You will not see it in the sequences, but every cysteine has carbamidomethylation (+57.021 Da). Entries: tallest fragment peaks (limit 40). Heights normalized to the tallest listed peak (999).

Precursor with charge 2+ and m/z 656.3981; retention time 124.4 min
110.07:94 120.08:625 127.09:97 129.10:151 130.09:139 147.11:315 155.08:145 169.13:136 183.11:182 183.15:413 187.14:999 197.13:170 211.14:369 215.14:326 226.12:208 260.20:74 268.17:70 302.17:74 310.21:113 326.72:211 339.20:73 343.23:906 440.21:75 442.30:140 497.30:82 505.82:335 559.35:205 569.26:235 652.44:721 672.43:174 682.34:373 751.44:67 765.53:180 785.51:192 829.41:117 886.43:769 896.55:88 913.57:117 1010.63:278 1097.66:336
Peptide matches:
1. TISPQLLGELLK (secure)
Modifications: none | Calculated mass: 1310.7810 Da | Precursor mass error: +0.5 ppm | Explained intensity: 40% | Protein match: Transaldolase (TALDO1, Q2TBL6) | Residues: 254-265 | Specificity: one end was not made by the enzyme
Assigned peaks: 187.14: a2, 1097.66: y10, 505.82: y9²⁺, 215.14: b2, 147.11: y1, 1010.63: y9, 559.35: y5, 785.51: y7, 672.43: y6, 197.13: b2-H2O, 129.10: y1-H2O, 130.09: y1-NH3, 913.57: y8, 896.55: y8-NH3, 497.30: y9-NH3²⁺, 260.20: y2, 302.17: b3, 339.20: int(PQL)

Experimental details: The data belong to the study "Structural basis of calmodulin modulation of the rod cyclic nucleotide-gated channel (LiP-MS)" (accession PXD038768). Species of origin: Bos taurus. Conditions of this sample: material: rod outer segment membranes. Cleaved with trypsin. Precursors were fragmented using HCD; instrument: Orbitrap Exploris 480.